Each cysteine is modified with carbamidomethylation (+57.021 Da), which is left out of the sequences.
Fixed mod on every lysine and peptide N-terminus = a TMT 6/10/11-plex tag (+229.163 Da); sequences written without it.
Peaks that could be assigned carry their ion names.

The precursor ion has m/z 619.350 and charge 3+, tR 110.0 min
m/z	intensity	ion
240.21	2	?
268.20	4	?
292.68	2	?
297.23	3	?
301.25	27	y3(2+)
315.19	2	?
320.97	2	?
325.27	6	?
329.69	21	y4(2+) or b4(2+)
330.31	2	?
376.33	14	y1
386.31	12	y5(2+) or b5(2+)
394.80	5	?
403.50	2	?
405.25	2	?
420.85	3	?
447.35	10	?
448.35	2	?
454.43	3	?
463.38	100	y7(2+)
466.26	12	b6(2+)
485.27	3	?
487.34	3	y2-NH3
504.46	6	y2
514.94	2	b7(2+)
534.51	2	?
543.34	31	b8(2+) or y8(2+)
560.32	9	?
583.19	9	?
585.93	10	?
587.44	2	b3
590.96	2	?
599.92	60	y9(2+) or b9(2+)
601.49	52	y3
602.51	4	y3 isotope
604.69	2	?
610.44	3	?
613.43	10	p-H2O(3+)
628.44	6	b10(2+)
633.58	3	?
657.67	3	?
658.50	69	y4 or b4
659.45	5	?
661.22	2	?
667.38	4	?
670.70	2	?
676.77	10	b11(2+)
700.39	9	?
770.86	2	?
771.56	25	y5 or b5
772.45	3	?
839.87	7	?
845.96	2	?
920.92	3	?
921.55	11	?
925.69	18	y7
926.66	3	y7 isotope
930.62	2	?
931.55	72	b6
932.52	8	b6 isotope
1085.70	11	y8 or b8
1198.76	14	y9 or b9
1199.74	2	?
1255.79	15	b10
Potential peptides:
#1 EDLALCPGLGPQK, secure
Molecular formula: C76[13C]8H140N18[15N]2O24S
Calculated mass: 1855.0279 Da
Intensity explained: 80%
Bond coverage: 6 of 12
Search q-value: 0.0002
Species: Homo sapiens
Residues the ladder does not order: E1-L3, A4-C6, G8-G10

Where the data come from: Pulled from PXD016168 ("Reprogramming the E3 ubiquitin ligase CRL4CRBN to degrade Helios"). Sample: Homo sapiens. The sample: run type: fraction series; strain: Jurkat; material: cells; health: T-cell acute lymphoblastic leukemia cell line; time: 4 hours; tmt channels: vehicle (DMSO) x3, ALV1 1 µM, ALV2 1 µM; fraction: 18. Proteolytic enzyme: trypsin. Fragmentation was carried out by CID, with Orbitrap Fusion Lumos as the instrument. MS2 resolution: low (0.5 m/z tolerance).